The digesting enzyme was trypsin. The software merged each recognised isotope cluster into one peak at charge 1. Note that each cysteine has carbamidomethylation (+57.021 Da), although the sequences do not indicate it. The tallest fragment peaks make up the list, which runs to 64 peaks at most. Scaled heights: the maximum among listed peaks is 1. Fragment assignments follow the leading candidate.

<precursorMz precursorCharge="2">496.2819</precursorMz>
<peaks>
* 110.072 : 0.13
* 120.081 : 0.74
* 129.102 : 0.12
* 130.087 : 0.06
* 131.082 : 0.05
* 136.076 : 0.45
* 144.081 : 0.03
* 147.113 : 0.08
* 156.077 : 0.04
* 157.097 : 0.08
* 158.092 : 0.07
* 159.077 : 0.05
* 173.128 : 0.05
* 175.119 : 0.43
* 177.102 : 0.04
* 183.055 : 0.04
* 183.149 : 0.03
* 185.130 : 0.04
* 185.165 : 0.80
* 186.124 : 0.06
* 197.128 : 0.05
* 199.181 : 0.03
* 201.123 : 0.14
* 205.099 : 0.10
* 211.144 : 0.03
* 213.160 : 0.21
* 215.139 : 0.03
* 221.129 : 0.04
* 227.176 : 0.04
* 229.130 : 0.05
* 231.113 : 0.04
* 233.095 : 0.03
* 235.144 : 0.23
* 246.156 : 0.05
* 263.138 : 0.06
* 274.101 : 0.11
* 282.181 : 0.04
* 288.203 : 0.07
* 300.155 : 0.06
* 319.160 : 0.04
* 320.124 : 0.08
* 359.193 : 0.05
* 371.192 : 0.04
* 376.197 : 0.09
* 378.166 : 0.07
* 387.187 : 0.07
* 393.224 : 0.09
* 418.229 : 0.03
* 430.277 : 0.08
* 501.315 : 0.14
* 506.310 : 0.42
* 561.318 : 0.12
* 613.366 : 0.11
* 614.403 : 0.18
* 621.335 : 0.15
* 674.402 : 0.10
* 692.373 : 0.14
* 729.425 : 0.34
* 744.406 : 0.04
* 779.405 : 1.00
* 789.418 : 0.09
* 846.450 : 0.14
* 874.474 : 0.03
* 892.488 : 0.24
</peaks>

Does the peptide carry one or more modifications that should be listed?
No, none.

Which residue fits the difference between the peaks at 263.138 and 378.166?
Gap of 115.028 observed, consistent with residue mass 115.027 for aspartate (D).

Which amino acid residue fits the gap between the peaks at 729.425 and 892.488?
The gap comes to 163.063. The residue that fits is tyrosine (Y), residue mass 163.063.

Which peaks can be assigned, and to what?
y1 +R 175.119, y2 +A 246.156, y4 +AL 430.277, y5 +A 501.315, y6 +L 614.403, y7 +D 729.425, y8 +Y 892.488, b2 +VY 263.138, b3 +D 378.166, y1-NH3 158.092, y2-NH3 229.130, y8-H2O 874.474, a2 235.144, internal DLA 300.155, internal DLAA 371.192, Y immonium 136.076

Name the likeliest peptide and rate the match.
#1 VYDLAALAR, 99%